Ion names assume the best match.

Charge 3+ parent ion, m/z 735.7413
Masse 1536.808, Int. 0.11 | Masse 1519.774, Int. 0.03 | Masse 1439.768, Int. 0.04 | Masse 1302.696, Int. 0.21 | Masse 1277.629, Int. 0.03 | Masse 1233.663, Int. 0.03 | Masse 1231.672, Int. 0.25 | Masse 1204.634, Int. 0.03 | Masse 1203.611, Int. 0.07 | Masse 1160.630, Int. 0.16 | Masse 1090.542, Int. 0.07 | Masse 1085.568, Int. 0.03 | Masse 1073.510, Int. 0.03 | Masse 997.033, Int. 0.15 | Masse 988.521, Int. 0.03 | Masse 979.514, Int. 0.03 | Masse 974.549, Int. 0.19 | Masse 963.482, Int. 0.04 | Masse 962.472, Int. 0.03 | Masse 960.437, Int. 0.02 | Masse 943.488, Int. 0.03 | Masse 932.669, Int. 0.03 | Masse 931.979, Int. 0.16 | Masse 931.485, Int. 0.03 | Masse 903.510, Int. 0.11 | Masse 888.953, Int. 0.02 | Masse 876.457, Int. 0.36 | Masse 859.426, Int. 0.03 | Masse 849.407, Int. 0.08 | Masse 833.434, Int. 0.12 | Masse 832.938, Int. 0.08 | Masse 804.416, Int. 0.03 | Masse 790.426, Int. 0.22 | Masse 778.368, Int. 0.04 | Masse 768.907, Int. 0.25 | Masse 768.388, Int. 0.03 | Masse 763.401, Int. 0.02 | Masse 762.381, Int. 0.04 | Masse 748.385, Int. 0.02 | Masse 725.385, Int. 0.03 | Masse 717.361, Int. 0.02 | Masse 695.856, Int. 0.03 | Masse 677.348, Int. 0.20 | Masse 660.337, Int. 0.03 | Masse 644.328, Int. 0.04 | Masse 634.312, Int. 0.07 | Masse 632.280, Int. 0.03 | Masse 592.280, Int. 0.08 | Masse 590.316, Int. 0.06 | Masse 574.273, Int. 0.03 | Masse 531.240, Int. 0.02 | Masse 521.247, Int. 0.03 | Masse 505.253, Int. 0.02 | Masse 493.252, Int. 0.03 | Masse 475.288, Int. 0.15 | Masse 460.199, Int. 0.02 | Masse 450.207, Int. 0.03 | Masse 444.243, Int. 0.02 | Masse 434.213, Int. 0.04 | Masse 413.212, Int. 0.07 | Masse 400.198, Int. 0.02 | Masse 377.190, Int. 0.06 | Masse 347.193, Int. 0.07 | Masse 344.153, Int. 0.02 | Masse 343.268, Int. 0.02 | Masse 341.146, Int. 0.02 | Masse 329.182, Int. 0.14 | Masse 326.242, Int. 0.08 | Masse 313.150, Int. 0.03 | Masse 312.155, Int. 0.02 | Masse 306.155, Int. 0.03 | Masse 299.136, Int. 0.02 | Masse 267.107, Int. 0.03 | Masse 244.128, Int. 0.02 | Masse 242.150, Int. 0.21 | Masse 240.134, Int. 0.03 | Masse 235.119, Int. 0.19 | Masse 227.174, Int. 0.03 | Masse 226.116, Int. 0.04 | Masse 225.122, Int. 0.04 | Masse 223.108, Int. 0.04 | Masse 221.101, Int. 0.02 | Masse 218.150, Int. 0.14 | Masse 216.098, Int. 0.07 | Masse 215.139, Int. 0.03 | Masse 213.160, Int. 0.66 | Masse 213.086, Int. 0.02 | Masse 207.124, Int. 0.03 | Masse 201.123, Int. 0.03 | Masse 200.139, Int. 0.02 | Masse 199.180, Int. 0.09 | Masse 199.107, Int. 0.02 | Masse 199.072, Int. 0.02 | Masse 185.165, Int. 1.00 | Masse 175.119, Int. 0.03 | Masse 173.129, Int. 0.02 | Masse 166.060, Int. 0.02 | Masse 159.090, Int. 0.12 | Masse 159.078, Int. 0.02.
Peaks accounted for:
- 218.150: y2
- 347.193: y3
- 475.288: y4
- 590.316: y5
- 677.348: y6
- 790.426: y7
- 1160.630: y10
- 1439.768: y13
- 1536.808: y14
- 768.907: y14^2+
- 804.416: y15^2+
- 832.938: y16^2+
- 876.457: y17^2+
- 997.033: y19^2+
- 213.160: b2
- 326.242: b3
- 903.510: b9
- 974.549: b10
- 1231.672: b12
- 1302.696: b13
- 200.139: y2-H2O
- 201.123: y2-NH3
- 329.182: y3-H2O
- 1519.774: y14-NH3
- 931.485: y18-H2O^2+
- 931.979: y18-NH3^2+
- 988.521: y19-NH3^2+
- 185.165: a2
- 199.180: int IL-CO
- 207.124: int PH-CO
- 216.098: int QS
- 226.116: int GAP
- 227.174: int IL
- 235.119: int PH
- 242.150: int LQ
- 244.128: int DK
- 306.155: int APH
- 313.150: int SGAP
- 377.190: int APHA
- 400.198: int AAWA
- 444.243: int LSDK
- 634.312: int PHAAWA
- 159.090: imm. W
- 833.434: y16^2+ 13C
Top hit: VILQSGAPHAAWAILSDKEAK, confident
Calculated monoisotopic mass: 2204.1954 Da
Error: +3.0 ppm
Bonds covered: 18 of 20
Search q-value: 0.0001
Protein: Carboxylic ester hydrolase (DPMN_139790, A0A9D4G985)
Protein positions: 254-274
Organism: Dreissena polymorpha
Precursor neutral mass: 2204.202 Da
Order taken from the database: V1-I2, A20-K21

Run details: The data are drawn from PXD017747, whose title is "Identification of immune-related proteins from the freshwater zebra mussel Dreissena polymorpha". Species: Dreissena polymorpha. Digestion was done with trypsin. Spectra were acquired on Q Exactive HF.